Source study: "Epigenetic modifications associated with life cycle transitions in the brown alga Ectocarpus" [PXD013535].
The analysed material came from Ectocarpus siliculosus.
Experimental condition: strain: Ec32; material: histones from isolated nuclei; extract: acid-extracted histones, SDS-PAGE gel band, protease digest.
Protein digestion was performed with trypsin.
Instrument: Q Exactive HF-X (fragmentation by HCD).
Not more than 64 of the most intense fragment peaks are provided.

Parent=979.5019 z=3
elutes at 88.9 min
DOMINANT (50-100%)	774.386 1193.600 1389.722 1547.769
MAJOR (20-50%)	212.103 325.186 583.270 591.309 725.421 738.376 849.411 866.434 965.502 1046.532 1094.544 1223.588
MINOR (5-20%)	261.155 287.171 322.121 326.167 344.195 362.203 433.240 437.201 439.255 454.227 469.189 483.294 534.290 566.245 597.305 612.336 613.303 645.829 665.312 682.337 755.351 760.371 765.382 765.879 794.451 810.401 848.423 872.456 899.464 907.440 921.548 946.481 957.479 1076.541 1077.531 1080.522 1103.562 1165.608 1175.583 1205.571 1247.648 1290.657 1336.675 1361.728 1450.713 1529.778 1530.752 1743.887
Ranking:
1. TGKPVEIC[Propionamide]FFPVPNLEEVQFGTATNK, high, 90%
Modified residues: propionamide on C8 | Monoisotopic mass: 2935.4790 Da | Share of listed intensity explained: 89% | Cleavages seen: 21 of 25 | Organism: Ectocarpus siliculosus | Neutral mass: 2935.484 Da
Peak assignments:
int PN	212.103
y2	261.155
b3	287.171
int C[Propionamide]F	322.121
int PNL	325.186
y3-H2O	344.195
y3	362.203
y4	433.240
int PVEI	439.255
int PNLE	454.227
int C[Propionamide]FF	469.189
b5	483.294
y5	534.290
int C[Propionamide]FFP	566.245
int PNLEE	583.270
y6	591.309
b10(2+)	597.305
b6	612.336
int PVEIC[Propionamide]	613.303
b11(2+)	645.829
int PNLEEV	682.337
b7	725.421
y7	738.376
int PVEIC[Propionamide]F	760.371
y14-H2O(2+)	765.382
y14-NH3(2+)	765.879
y14(2+)	774.386
y8-H2O	848.423
y8-NH3	849.411
y8	866.434
b8	899.464
y9	965.502
b9	1046.532
y10-H2O	1076.541
y10	1094.544
a10	1165.608
b10-H2O	1175.583
b10	1193.600
y11-H2O	1205.571
y11	1223.588
b11	1290.657
y12	1336.675
a12	1361.728
b12	1389.722
y13	1450.713
y14-NH3	1530.752
y14	1547.769
y16	1743.887